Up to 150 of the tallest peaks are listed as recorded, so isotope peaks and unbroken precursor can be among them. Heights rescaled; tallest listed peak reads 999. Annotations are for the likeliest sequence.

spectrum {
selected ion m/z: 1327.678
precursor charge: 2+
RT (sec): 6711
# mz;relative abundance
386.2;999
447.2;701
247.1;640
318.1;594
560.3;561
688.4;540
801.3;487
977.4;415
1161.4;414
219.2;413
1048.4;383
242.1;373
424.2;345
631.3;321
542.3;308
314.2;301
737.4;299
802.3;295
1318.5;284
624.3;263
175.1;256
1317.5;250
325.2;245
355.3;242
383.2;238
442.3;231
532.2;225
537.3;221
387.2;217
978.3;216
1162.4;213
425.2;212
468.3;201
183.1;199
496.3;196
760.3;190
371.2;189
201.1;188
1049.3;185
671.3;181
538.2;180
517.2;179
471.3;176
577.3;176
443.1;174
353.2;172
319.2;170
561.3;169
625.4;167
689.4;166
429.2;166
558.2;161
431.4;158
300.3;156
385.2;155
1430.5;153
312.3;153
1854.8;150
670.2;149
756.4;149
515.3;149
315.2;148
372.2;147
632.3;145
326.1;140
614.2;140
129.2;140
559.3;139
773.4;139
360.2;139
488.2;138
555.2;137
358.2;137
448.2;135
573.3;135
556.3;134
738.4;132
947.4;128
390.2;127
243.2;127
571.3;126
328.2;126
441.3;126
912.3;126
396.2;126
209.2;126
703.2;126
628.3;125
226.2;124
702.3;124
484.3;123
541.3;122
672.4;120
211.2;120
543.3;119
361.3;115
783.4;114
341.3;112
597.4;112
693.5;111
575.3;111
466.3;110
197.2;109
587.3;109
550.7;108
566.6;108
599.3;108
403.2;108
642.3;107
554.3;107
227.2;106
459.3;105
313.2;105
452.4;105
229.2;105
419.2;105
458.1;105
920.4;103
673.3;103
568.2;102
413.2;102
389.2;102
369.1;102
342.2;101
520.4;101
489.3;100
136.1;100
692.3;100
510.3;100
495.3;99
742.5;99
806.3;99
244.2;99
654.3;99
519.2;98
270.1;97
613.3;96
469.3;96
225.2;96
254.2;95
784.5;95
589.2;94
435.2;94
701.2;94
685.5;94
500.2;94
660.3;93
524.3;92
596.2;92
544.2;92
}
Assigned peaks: y1 +R = 175.1 | y4 +PGG = 386.2 | y5 +M = 517.2 | y6 +N = 631.3 | y7 +E = 760.3 | y8 +C[+57.0215] = 920.4 | y9 +G = 977.4 | y10 +A = 1048.4 | y11 +L = 1161.4 | y13 +GV = 1317.5 | y14 +I = 1430.5 | b2 +M[+15.9949]V = 247.1 | b3 +A = 318.1 | b4 +E = 447.2 | b5 +L = 560.3 | b6 +Q = 688.4 | b7 +L = 801.3 | y4-NH3 = 369.1 | y5-NH3 = 500.2 | y6-H2O = 613.3 | y6-NH3 = 614.2 | b4-H2O = 429.2 | b5-H2O = 542.3 | b6-H2O = 670.2 | b6-NH3 = 671.3 | b7-H2O = 783.4 | a2 = 219.2 | a4 = 419.2 | a5 = 532.2 | a6 = 660.3 | a7 = 773.4 | y4 M+1 = 387.2 | b4 M+1 = 448.2 | b5-H2O M+1 = 543.3 | b5 M+1 = 561.3 | y6 M+1 = 632.3 | b6 M+1 = 689.4 | b7 M+1 = 802.3 | y9 M+1 = 978.3 | y10 M+1 = 1049.3 | y11 M+1 = 1162.4
Rank 1: M[+15.9949]VAELQLPINVIGVLAGC[+57.0215]ENMPGGR
Chance of being right: 0.99
Monoisotopic mass: 2653.3390 Da
Bond coverage: 17 of 24
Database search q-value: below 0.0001

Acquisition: The peptides result from digestion with trypsin. Mass spectrometer: Orbitrap Fusion Lumos. Low-resolution MS/MS; allow 0.5 m/z on fragment masses.